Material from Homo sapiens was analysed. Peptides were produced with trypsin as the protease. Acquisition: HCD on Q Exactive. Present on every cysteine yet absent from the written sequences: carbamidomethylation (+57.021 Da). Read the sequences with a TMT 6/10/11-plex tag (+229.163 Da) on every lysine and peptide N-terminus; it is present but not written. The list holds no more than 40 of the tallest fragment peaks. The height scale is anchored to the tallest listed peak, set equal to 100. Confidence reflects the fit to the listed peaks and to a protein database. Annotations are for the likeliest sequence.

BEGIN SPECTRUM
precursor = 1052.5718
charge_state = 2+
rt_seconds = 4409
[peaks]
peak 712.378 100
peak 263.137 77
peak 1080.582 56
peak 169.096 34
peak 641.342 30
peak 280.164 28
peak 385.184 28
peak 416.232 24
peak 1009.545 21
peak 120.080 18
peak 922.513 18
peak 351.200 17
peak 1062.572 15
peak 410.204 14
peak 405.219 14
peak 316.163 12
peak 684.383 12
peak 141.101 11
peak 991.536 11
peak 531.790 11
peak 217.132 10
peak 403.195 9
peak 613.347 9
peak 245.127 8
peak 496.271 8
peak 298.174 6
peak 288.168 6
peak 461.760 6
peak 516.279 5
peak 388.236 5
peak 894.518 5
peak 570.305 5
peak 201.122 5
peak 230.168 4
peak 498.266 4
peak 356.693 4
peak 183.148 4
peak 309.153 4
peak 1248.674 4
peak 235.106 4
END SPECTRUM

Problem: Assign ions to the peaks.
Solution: y2 +PF (263.137); y3 +F (410.204); b2 +GE (416.232); b4 +PG (570.305); b5 +A (641.342); b6 +A (712.378); b8 +PL (922.513); b9 +S (1009.545); b10 +A (1080.582); b12 +PA (1248.674); y2-H2O (245.127); b9-H2O (991.536); b10-H2O (1062.572); a2 (388.236); a5 (613.347); a6 (684.383); a8 (894.518); int. AP-CO (141.101); int. AP (169.096); int. LS (201.122); int. FS (235.106); int. PLS-H2O (280.164); int. PLS (298.174); int. PAF (316.163); int. PAFS (403.195); int. PAFSL (516.279); immonium F (120.080); whole tag (230.168)

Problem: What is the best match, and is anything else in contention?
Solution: GEPGAAPLSAPAFSLVFPF
Probability: 99%
Other possibilities: none

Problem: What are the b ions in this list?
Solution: b2, b4, b5, b6, b8, b9, b10 and b12.

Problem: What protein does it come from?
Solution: Stalled ribosome sensor GCN1 (GCN1, Q92616), residues 966 to 984.

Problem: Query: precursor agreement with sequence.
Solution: The m/z calculates to 1052.5695, so the error is +2.2 ppm.